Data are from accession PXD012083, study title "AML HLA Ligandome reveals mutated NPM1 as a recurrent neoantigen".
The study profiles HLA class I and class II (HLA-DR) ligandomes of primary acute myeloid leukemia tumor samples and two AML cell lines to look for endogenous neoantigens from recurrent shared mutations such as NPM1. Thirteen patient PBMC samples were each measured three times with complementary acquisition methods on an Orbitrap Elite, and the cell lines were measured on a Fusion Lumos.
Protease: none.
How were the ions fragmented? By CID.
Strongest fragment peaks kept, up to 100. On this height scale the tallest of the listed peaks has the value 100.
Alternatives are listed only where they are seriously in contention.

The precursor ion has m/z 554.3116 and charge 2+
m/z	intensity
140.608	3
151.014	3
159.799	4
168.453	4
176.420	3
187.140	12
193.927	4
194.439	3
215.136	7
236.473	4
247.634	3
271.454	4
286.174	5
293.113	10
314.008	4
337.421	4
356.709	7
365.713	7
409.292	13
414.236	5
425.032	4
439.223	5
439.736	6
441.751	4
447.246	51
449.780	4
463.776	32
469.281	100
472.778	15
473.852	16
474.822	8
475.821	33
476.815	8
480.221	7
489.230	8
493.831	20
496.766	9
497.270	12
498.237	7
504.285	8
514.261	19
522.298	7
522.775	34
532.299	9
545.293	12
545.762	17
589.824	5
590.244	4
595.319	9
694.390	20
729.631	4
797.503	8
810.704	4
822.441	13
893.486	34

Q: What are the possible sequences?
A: TLAQVRKEY (confidence 99%)

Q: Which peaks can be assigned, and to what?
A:
b2 215.136
b3 286.174
y2-H2O 293.113
b4 414.236
y3 439.223
y7^2+ 447.246
b8^2+ 463.776
y4 595.319
y5 694.390
b7 797.503
y6 822.441
y7 893.486

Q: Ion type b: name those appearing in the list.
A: b2, b3, b4, b7 and b8.

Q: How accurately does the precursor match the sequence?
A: Theoretical m/z = 554.3115, thus error = +0.2 ppm.

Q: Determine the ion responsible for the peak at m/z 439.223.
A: m/z 439.223, ion y3, the last 3 residues (KEY), charge 1+.

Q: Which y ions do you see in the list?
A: y3, y4, y5, y6 and y7.